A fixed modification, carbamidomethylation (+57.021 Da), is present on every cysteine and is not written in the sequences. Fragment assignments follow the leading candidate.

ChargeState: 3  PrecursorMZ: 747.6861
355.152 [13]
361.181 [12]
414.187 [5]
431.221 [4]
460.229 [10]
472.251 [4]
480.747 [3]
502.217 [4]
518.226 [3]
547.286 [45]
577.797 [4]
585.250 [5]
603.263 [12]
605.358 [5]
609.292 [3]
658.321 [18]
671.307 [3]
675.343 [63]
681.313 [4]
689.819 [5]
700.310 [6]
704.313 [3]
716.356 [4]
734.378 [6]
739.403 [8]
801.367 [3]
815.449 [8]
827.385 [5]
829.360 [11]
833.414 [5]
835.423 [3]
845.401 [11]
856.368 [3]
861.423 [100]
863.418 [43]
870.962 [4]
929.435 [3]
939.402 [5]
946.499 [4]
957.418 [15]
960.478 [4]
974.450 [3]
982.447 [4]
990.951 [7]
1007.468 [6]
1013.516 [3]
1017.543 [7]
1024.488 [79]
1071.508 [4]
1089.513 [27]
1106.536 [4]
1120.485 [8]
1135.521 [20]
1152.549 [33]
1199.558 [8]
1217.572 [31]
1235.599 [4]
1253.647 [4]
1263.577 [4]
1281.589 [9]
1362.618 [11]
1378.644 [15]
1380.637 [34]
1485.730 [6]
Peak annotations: 361.181 = y3, 547.286 = y5, 675.343 = y6, 861.423 = y7, 1024.488 = y8, 1152.549 = y9, 1281.589 = y10, 1378.644 = y11, 689.819 = y11²⁺, 990.951 = y16²⁺, 734.378 = b6, 863.418 = b7, 960.478 = b8, 1089.513 = b9, 1217.572 = b10, 609.292 = b10²⁺, 1380.637 = b11, 658.321 = y6-NH3, 1007.468 = y8-NH3, 1135.521 = y9-NH3, 1263.577 = y10-H2O, 681.313 = y11-NH3²⁺, 982.447 = y16-NH3²⁺, 716.356 = b6-H2O, 845.401 = b7-H2O, 1071.508 = b9-H2O, 1199.558 = b10-H2O, 1362.618 = b11-H2O, 835.423 = a7, 502.217 = internal KDEE, 518.226 = internal PEQY
Best match: FITKDEEPEQYWQSVGER [secure]
PTMs: none
Theoretical neutral mass: 2240.0386 Da
Precursor mass error: -0.9 ppm
Intensity explained: 77%
Backbone bonds with an ion: 10 of 17
Source protein: Expressed protein (At2g05310, Q9SJ31)
Protein positions: 69-86

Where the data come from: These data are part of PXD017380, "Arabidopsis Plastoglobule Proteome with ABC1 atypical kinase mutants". Species: Arabidopsis thaliana. Experimental condition: strain: Col-0; time: 2.5 weeks growth; medium: soil, 16 hour photoperiod. enzyme=trypsin. Instrument: Q Exactive.